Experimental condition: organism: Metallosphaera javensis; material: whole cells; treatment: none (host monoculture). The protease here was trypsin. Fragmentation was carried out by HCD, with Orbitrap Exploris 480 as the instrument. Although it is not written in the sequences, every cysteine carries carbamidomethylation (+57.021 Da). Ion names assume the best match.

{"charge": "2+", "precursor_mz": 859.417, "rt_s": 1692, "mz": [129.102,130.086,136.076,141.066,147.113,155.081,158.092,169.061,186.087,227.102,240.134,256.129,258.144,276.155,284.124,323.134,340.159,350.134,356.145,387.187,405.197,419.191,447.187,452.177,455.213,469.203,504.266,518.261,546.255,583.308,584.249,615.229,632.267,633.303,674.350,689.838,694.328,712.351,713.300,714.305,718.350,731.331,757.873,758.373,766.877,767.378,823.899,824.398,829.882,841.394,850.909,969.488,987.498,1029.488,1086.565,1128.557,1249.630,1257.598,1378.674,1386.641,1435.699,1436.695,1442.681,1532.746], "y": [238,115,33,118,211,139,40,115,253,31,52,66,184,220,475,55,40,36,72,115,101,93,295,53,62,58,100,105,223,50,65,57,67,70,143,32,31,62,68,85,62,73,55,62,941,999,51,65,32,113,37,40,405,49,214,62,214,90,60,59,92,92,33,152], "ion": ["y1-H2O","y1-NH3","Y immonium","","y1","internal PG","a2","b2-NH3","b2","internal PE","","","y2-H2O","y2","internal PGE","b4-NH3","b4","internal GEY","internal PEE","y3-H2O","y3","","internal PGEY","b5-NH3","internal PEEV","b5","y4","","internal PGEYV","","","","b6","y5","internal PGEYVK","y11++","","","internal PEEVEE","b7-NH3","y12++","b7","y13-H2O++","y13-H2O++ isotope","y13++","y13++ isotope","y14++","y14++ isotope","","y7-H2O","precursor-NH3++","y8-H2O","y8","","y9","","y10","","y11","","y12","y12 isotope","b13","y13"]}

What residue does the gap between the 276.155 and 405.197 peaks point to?
The step is 129.042; glutamate (E) has residue mass 129.043 and matches it.

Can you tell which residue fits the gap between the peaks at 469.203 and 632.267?
For a gap of 163.064, the match is tyrosine (Y), with residue mass 163.063.

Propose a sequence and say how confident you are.
ANPGEYVKPEEVEEK, probability 0.99

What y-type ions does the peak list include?
y1, y2, y3, y4, y5, y8, y9, y10, y11, y12, y13 and y14.